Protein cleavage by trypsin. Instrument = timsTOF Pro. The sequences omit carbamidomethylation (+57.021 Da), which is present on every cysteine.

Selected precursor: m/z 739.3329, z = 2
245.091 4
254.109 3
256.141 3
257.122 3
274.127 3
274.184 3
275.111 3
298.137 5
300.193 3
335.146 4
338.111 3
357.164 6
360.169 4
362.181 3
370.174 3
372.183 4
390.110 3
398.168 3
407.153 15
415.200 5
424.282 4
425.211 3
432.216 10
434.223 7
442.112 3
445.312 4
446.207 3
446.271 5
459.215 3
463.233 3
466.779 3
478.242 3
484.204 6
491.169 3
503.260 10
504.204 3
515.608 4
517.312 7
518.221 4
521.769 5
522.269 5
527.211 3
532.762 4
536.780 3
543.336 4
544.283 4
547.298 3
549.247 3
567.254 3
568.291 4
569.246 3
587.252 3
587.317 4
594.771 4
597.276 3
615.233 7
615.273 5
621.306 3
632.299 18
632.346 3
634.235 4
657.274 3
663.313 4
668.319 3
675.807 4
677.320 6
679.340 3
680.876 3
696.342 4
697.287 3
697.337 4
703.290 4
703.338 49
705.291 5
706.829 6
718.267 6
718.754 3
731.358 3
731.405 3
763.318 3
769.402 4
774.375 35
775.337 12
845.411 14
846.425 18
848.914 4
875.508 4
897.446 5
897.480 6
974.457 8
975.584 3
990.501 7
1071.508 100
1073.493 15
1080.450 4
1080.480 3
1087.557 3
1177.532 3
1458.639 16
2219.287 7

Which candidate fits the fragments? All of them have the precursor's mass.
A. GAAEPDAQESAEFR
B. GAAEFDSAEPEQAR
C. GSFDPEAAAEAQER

C, that is, GSFDPEAAAEAQER. The b and y ions that match come to 1 for A, 1 for B and 11 for C.

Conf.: 0.99
Matched peaks:
* 407.15 = b4
* 415.20 = y3-NH3
* 432.22 = y3
* 503.26 = y4
* 504.20 = b5
* 615.23 = b6-H2O
* 615.27 = y5-NH3
* 632.30 = y5
* 703.34 = y6
* 774.38 = y7
* 775.34 = b8
* 845.41 = y8
* 974.46 = y9
* 1071.51 = y10